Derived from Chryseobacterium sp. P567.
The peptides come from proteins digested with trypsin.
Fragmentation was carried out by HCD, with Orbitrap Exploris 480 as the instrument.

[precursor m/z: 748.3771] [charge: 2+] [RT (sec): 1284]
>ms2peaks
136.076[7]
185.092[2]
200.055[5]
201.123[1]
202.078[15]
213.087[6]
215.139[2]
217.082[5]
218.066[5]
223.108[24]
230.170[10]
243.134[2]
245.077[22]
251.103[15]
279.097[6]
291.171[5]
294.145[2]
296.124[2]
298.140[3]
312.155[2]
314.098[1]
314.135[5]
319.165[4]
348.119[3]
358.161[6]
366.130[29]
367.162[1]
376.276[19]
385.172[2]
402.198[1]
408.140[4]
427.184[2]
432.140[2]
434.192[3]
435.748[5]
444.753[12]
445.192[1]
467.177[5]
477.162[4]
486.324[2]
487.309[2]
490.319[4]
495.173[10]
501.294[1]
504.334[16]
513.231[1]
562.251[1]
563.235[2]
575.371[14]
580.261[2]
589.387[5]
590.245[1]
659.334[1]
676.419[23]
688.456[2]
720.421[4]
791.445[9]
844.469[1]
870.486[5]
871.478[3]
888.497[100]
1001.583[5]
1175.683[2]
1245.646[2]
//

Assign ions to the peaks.
- immonium Y, 136.08
- int. PD-CO, 185.09
- int. PD, 213.09
- int. EL-CO, 215.14
- int. DT, 217.08
- a2, 223.11
- tag ion, 230.17
- int. EL, 243.13
- int. DE, 245.08
- b2, 251.10
- int. YD, 279.10
- int. PDT-H2O, 296.12
- int. PDT, 314.14
- b3-H2O, 348.12
- int. DEL, 358.16
- b3, 366.13
- y1, 376.28
- int. PDTA, 385.17
- int. YDE, 408.14
- y6-H2O^2+, 435.75
- y6^2+, 444.75
- a4, 467.18
- b4-H2O, 477.16
- y2-H2O, 486.32
- y2-NH3, 487.31
- b4, 495.17
- y7^2+, 501.29
- y2, 504.33
- int. PDTAQ, 513.23
- y3, 575.37
- b5-H2O, 590.25
- y4, 676.42
- y5, 791.45
- y6-H2O, 870.49
- y6-NH3, 871.48
- y6, 888.50
- y7, 1001.58
- y9, 1245.65

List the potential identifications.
{"SYDELPDTAQK(+229.16)": 0.99}

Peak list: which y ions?
y1, y2, y3, y4, y5, y6, y7 and y9.

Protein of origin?
Adenylosuccinate synthetase (purA, A0A411DQU9, Chryseobacterium indologenes), residues 386 to 396.

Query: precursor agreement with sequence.
The expected m/z is 748.3775, making the error -0.6 ppm.